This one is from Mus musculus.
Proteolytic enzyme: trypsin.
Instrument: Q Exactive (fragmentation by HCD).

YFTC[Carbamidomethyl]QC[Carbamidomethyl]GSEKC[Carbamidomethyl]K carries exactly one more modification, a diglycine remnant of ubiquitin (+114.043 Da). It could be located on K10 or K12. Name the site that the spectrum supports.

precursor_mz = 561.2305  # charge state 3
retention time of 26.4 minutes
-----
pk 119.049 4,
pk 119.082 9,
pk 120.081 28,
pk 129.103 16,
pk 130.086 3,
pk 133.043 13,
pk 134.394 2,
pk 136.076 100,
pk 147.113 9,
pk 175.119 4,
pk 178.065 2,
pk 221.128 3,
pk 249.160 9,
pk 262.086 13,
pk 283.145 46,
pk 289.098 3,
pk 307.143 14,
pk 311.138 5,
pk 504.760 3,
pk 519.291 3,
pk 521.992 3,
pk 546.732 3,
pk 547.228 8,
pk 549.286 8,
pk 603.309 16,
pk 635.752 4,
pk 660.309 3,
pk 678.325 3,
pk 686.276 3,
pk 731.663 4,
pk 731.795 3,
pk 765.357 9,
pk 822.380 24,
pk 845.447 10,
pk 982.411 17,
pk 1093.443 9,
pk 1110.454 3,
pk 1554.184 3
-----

The modified residue is K10: YFTC[Carbamidomethyl]QC[Carbamidomethyl]GSEK[GG]C[Carbamidomethyl]K. Agreement with y1 at 147.113 and y2 at 307.143 is found for K10 but not for K12.

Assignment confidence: confident, 99%
Explained peaks: y1 at 147.113, y2 at 307.143, y3 at 549.286, y4 at 678.325, y5 at 765.357, y6 at 822.380, y7 at 982.411, y8 at 1110.454, y9^2+ at 635.752, y10^2+ at 686.276, b2 at 311.138, y1-H2O at 129.103, y1-NH3 at 130.086, y4-H2O at 660.309, y8-NH3 at 1093.443, y8-H2O^2+ at 546.732, y8-NH3^2+ at 547.228, a2 at 283.145, TC[Carbamidomethyl] internal at 262.086, C[Carbamidomethyl]Q internal at 289.098, imm(F) at 120.081, imm(C(cam)) at 133.043, imm(Y) at 136.076